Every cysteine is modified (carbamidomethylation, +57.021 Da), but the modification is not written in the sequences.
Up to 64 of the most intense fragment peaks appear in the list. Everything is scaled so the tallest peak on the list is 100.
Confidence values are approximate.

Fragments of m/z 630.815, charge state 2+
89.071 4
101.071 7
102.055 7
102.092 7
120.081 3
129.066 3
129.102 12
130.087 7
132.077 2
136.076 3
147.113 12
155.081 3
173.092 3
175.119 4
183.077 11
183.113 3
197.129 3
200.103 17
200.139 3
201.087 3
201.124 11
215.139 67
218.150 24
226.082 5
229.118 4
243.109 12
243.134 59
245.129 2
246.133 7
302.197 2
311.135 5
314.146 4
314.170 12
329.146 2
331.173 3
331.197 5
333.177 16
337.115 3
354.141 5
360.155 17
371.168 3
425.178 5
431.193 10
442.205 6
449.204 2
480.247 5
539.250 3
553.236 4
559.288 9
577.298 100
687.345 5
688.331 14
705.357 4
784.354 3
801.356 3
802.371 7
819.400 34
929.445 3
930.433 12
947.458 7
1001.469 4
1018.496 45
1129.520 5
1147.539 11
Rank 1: IEAQNQPFDAK
Conf.: 99%
Other candidates: nothing close
PTMs: none; Chemical formula: C55H85N15O19; Theoretical neutral mass: 1259.6146 Da; Matched intensity: 88%; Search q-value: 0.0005; Residues whose order the peaks leave open: none
Annotation:
* 577.298 = y5
* 215.139 = a2
* 243.134 = b2
* 1018.496 = y9
* 819.400 = y7
* 218.150 = y2
* 360.155 = int PFD
* 200.103 = int AQ
* 333.177 = y3
* 688.331 = y6-NH3
* 243.109 = int QN
* 147.113 = y1
* 930.433 = y8-NH3
* 129.102 = y1-H2O
* 314.170 = b3
* 201.124 = y2-NH3
* 183.077 = int EA-H2O
* 1147.539 = y10
* 431.193 = int PFDA
* 559.288 = y5-H2O
* 102.055 = immonium E
* 130.087 = y1-NH3
* 101.071 = immonium Q
* 947.458 = y8
* 802.371 = y7-NH3
* 442.205 = int AQNQ
* 687.345 = y6-H2O
* 480.247 = y4
* 1129.520 = y10-H2O
* 311.135 = int EAQ-H2O
* 705.357 = y6
* 314.146 = int AQN
* 1001.469 = y9-NH3
* 371.168 = int QNQ
* 120.081 = immonium F
* 539.250 = b5-NH3
* 929.445 = y8-H2O
* 200.139 = y2-H2O
* 201.087 = int EA
* 173.092 = int EA-CO
* 245.129 = int PF
* 329.146 = int EAQ

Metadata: Organisms in this study: Homo sapiens and Mus musculus. The sample: strain: C2 myotubes; material: myotube lysate pull-down eluate (gel band). Proteolytic enzyme: trypsin. Instrument used: Q Exactive. Multiply charged fragments may be listed at their singly charged m/z, since the data were charge-deconvoluted.